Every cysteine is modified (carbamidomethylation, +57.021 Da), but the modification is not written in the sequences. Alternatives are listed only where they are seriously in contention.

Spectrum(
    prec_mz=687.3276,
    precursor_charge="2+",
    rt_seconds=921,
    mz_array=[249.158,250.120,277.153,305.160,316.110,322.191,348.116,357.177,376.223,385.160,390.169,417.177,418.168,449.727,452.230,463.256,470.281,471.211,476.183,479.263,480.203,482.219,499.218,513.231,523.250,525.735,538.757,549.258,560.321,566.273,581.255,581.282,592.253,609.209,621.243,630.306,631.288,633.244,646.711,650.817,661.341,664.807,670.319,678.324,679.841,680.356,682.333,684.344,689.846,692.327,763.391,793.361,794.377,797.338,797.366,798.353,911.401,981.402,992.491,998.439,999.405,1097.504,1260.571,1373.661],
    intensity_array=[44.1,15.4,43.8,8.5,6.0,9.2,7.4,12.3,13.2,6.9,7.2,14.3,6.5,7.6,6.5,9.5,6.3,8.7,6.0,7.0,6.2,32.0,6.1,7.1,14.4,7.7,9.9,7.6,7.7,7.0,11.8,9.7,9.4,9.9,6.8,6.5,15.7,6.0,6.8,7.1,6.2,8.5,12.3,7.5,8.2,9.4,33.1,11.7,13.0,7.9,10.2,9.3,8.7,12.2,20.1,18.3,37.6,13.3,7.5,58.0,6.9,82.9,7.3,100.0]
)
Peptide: IYVSNDTVCFR
ID confidence: confident, 99%
Elemental formula: C60H92N16O19S | Precursor error: -2.8 ppm | Share of listed intensity explained: 59% | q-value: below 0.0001 | Order taken from the database: F10-R11
Peaks accounted for: 249.16 -> a2; 277.15 -> b2; 305.16 -> y2-NH3; 322.19 -> y2; 376.22 -> b3; 463.26 -> b4; 476.18 -> int(DTVC); 482.22 -> y3; 549.26 -> y9^2; 581.28 -> y4; 678.32 -> precursor-H2O^2; 682.33 -> y5; 692.33 -> b6; 793.36 -> b7; 797.37 -> y6; 911.40 -> y7; 981.40 -> y8-NH3; 998.44 -> y8; 1097.50 -> y9; 1260.57 -> y10; 1373.66 -> precursor

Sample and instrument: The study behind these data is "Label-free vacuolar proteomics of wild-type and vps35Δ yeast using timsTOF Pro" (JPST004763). The biological source of the sample is Saccharomyces cerevisiae. Sample details: strain: BY4741; material: isolated vacuoles; genotype: vps35 deletion; time: stationary phase. Protein digestion was performed with trypsin. The peptides were measured on timsTOF Pro.